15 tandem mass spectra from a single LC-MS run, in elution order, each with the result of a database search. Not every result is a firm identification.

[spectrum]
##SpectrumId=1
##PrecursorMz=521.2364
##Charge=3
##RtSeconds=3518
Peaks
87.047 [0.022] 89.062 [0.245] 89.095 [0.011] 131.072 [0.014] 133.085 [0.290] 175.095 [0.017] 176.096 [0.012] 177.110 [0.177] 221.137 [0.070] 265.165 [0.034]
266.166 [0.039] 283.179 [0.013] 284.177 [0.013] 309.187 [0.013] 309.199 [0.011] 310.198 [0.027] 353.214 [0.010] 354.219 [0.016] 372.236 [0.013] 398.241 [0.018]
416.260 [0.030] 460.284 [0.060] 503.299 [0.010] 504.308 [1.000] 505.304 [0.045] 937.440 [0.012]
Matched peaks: -
Assignment: no peptide assigned
Observed mass: 1560.687 Da

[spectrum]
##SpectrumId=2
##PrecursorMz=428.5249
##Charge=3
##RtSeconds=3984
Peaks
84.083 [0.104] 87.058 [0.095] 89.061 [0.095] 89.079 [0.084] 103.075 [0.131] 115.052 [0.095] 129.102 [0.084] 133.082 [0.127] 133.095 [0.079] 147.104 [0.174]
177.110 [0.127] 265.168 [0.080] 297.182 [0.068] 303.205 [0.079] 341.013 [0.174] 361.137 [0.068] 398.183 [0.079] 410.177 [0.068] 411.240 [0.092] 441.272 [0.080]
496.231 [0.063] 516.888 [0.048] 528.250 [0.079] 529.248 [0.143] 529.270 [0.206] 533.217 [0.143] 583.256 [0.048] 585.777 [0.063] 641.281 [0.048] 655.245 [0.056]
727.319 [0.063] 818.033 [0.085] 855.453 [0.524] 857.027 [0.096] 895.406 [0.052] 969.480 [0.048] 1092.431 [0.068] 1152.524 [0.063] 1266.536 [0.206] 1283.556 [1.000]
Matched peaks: -
Assignment: no reliable match
Observed mass: 1282.553 Da

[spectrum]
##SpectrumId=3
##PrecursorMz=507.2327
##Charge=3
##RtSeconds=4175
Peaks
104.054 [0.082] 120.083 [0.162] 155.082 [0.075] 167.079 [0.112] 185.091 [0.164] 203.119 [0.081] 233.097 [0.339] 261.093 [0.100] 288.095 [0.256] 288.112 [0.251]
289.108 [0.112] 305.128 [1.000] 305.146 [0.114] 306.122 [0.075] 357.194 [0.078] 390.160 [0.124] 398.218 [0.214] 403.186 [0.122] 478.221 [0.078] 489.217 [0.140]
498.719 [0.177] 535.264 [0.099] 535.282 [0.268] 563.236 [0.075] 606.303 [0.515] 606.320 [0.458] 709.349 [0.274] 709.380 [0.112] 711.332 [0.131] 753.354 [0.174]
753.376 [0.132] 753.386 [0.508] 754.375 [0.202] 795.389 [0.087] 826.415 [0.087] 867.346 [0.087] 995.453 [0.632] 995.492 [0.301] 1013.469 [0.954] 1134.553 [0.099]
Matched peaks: -
Assignment: no reliable match
Observed mass: 1518.676 Da

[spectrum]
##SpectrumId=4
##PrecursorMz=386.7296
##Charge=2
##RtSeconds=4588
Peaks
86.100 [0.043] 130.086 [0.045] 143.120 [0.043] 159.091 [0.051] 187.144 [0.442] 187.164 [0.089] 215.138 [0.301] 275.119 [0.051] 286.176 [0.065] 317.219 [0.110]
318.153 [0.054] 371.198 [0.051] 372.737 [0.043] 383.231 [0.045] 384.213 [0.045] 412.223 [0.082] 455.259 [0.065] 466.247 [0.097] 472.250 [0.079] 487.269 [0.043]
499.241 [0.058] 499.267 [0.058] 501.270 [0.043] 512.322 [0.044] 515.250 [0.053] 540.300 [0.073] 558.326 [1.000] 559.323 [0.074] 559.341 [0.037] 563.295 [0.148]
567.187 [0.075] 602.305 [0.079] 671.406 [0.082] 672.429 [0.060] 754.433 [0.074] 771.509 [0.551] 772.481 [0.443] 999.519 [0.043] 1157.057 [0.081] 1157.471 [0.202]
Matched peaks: -
Assignment: unassigned
Observed mass: 771.445 Da

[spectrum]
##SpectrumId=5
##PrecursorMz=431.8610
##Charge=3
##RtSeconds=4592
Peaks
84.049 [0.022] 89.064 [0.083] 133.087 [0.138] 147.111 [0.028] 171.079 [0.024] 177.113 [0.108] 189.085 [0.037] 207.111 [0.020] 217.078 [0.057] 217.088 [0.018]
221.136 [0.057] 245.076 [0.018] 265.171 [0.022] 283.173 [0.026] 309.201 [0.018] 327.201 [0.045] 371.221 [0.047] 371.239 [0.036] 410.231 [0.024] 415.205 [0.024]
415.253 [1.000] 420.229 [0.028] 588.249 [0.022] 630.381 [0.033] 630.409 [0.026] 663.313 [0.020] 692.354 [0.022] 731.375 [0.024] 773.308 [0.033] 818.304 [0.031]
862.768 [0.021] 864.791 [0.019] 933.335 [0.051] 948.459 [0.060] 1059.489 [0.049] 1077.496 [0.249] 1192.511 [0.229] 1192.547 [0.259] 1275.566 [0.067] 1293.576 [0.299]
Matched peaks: y1 147.111 | y3 420.229 | y5 663.313 | y7 948.459 | y8 1077.496 | y9 1192.511 | b2 217.078 | y8-H2O 1059.489 | y9-NH3++ 588.249 | a2 189.085 | precursor 1293.576
Assignment: TDEERNEC[Carbamidomethyl]LK
Confidence: favoured
Observed mass: 1292.561 Da

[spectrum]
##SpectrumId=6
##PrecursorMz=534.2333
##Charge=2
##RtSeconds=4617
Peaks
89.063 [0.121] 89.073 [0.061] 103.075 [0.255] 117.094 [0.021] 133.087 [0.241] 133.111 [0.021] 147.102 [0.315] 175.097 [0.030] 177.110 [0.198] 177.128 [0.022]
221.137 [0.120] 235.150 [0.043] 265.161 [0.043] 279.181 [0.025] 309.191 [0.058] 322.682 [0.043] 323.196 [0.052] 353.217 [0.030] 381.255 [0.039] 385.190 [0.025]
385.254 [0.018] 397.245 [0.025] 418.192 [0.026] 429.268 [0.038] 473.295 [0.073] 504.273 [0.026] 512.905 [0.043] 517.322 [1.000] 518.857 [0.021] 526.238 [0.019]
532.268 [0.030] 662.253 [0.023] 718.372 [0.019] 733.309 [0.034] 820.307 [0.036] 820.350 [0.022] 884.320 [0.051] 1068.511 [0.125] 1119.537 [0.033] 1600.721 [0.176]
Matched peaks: -
Assignment: unidentified
Observed mass: 1066.452 Da

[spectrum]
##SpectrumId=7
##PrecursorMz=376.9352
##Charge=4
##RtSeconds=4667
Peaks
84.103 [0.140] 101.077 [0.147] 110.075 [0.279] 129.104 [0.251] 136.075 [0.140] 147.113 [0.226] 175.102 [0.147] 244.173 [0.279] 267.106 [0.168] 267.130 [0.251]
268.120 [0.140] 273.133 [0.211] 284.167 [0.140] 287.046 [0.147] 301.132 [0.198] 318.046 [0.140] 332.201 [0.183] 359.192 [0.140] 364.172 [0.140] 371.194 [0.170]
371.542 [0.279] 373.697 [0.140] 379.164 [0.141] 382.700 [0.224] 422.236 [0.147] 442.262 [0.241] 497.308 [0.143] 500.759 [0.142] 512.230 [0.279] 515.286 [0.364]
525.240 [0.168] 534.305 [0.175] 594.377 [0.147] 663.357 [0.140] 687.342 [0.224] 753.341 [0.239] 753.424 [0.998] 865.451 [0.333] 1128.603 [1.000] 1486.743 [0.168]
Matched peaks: y1 147.113 | y2 284.167 | y4 534.305 | y5 663.357 | y6++ 382.700 | y7 865.451 | b2 301.132 | b4 512.230 | y1-H2O 129.104 | y6-H2O++ 373.697 | a2 273.133 | immonium Y 136.075
Assignment: HYPNQTTELHHK
Confidence: secure
Monoisotopic mass: 1503.7219 Da
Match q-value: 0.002
Observed mass: 1503.712 Da

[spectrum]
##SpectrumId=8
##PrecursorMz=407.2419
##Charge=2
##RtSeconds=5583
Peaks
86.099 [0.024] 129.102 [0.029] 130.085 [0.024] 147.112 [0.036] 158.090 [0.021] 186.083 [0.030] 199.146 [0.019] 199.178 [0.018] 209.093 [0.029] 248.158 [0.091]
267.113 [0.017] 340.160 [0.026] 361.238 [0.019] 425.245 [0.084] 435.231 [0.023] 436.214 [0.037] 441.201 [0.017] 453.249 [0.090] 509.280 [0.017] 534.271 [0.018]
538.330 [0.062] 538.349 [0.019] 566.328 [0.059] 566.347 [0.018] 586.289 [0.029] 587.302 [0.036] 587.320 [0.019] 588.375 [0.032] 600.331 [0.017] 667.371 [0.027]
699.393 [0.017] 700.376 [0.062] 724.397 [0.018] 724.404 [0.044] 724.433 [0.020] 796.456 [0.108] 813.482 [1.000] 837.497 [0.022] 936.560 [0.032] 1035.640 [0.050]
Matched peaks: -
Assignment: no reliable match
Observed mass: 812.469 Da

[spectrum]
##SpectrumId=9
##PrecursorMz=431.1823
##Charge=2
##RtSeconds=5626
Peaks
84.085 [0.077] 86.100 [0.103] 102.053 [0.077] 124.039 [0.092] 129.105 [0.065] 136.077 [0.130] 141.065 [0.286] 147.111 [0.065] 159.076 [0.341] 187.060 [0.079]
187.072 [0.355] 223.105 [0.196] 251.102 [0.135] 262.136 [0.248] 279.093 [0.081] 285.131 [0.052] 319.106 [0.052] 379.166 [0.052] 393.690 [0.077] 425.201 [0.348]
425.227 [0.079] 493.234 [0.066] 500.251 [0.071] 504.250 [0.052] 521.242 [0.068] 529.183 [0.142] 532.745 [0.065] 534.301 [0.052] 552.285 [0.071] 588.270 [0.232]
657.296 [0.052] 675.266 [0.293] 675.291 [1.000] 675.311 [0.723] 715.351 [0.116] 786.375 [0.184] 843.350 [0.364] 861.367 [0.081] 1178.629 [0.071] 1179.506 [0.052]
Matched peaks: y1 147.111 | y2 262.136 | y3 425.201 | y4 588.270 | y5 675.291 | b2 187.072 | y5-H2O 657.296 | a2 159.076 | internal SY-CO 223.105 | internal SY 251.102 | internal YD 279.093 | immonium E 102.053 | immonium Y 136.077
Assignment: GESYYDK
Confidence: probable
Monoisotopic mass: 860.3552 Da
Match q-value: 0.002
Protein: Signal recognition particle receptor FtsY (ftsY, Q9ZL80)
Observed mass: 860.350 Da

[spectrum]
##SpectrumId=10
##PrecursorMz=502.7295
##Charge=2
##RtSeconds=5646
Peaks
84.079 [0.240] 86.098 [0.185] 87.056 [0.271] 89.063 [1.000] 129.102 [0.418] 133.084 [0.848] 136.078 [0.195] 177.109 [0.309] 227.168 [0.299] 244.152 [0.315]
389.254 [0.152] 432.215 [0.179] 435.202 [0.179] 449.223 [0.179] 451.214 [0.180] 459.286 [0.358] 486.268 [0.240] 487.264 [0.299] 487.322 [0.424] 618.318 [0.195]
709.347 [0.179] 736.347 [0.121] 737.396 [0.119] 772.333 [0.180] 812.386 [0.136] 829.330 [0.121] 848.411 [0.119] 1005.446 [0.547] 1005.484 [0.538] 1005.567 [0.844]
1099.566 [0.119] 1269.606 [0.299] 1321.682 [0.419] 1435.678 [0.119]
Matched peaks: -
Assignment: none found
Observed mass: 1003.444 Da

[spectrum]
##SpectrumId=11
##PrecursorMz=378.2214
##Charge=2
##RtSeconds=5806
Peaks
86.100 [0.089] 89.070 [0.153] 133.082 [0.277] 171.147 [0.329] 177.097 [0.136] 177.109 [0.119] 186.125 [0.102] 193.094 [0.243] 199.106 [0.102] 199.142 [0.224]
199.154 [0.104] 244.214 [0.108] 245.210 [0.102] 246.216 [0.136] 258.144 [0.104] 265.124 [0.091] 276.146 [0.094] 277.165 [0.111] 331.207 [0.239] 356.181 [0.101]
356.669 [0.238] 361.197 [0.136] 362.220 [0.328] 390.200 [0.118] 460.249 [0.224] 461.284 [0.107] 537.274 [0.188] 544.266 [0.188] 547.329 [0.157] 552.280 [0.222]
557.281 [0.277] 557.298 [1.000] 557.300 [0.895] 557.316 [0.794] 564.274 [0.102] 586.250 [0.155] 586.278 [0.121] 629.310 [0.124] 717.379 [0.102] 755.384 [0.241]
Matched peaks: y3 331.207 | y4 460.249 | y5 557.300 | b2 199.142 | a2 171.147
Assignment: VVPEGVR
Confidence: uncertain
Observed mass: 754.428 Da

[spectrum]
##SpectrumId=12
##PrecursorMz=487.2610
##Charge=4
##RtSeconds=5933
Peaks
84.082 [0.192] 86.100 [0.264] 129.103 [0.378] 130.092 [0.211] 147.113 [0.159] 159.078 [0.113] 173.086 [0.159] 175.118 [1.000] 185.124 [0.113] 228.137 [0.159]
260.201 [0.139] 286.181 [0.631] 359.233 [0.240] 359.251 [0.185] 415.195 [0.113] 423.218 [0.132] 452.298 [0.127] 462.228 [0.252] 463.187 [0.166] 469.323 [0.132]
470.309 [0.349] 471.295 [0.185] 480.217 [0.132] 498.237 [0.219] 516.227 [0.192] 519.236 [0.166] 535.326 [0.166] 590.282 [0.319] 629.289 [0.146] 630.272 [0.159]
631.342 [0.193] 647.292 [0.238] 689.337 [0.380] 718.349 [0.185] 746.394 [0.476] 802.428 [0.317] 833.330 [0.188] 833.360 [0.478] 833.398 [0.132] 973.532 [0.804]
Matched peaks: -
Assignment: unidentified
Observed mass: 1945.015 Da

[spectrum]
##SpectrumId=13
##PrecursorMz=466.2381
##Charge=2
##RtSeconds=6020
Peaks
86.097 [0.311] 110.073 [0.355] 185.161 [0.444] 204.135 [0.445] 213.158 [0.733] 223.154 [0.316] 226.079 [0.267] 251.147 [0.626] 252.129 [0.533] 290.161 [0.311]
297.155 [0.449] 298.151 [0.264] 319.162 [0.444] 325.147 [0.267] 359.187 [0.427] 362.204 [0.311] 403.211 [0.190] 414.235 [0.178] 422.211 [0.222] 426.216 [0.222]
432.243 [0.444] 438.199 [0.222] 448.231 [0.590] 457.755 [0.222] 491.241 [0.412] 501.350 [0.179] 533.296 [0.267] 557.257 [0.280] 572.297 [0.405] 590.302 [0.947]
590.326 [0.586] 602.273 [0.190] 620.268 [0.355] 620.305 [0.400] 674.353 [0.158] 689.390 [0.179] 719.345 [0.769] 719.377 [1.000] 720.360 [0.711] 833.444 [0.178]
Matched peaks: -
Assignment: no reliable match
Observed mass: 930.462 Da

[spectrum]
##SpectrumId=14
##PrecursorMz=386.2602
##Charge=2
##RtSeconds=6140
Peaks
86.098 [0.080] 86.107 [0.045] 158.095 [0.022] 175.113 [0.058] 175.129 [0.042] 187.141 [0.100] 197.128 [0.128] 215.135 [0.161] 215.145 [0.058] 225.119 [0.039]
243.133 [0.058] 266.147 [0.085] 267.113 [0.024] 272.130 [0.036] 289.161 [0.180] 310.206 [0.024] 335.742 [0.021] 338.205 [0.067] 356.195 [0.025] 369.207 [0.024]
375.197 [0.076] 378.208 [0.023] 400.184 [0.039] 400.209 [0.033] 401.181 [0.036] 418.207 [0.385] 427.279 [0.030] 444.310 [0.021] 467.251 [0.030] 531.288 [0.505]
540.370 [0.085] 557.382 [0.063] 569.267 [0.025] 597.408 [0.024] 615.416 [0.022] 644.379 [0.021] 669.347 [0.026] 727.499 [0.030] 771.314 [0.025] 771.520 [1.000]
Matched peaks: -
Assignment: not identified
Observed mass: 770.506 Da

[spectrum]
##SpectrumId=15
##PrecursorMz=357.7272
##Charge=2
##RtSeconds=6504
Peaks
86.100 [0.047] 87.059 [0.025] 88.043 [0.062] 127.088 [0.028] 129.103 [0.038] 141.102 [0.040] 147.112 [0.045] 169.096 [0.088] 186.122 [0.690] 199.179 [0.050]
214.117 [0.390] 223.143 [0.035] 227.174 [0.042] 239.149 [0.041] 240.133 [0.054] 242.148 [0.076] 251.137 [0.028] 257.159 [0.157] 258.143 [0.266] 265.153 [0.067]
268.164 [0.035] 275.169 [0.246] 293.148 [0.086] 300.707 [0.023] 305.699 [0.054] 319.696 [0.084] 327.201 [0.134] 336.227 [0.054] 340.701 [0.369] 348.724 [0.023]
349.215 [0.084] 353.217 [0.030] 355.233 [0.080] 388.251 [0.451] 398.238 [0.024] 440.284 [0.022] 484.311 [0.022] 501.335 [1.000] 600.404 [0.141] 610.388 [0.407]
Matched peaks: y1 147.112 | y4 388.251 | y5 501.335 | y6 600.404 | y6++ 300.707 | b2 214.117 | b3 327.201 | y1-H2O 129.103 | y5-NH3 484.311 | a2 186.122 | precursor-H2O++ 348.724 | precursor-NH3++ 349.215 | internal LGA 242.148 | internal LGAI 355.233
Assignment: NVLGAIK
Confidence: uncertain
Observed mass: 713.440 Da

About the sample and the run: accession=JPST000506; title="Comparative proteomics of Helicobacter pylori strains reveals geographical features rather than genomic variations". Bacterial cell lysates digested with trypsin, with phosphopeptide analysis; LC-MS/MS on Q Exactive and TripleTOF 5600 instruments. The sample: organism: Helicobacter pylori. Protein cleavage by trypsin.